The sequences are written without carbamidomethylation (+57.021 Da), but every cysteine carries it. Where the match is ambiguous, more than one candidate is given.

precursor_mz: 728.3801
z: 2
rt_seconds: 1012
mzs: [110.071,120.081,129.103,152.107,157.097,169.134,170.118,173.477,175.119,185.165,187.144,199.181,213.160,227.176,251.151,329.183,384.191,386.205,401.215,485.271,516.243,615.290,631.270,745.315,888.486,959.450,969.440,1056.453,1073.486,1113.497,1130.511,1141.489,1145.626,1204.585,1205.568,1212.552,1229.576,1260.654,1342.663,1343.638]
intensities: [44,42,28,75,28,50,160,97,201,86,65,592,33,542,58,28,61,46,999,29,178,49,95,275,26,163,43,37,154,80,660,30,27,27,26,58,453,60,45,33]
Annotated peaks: 401.22 -> y(3); 1130.51 -> y(9); 199.18 -> a(2); 227.18 -> b(2); 1229.58 -> y(10); 745.32 -> y(6); 175.12 -> y(1); 516.24 -> y(4); 959.45 -> y(7); 1073.49 -> y(8); 631.27 -> y(5); 185.17 -> internal LV-CO; 384.19 -> y(3)-NH3; 1212.55 -> y(10)-NH3; 615.29 -> y(10)^2+; 386.21 -> internal GNK(hib); 1342.66 -> y(11); 1056.45 -> y(8)-NH3; 213.16 -> internal LV; 485.27 -> internal VGNK(hib); 329.18 -> internal NK(hib); 157.10 -> internal VG; 129.10 -> internal VG-CO
Call: ILVGNK(hib)NDDPER - probable
Mods: hydroxyisobutyrylation on K6
Elemental formula: C61H102N18O23
Calculated mass: 1454.7365 Da
Share of listed intensity explained: 84%
Bonds covered: 10 of 11
Protein: Ras-related protein Rab-35 (Rab35, Q6PHN9)
Taxon: Mus musculus
Measured neutral mass: 1454.746 Da

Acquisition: Organism of origin: Mus musculus. Protease: trypsin. The instrument in this experiment was Q Exactive Plus; ions were fragmented by HCD.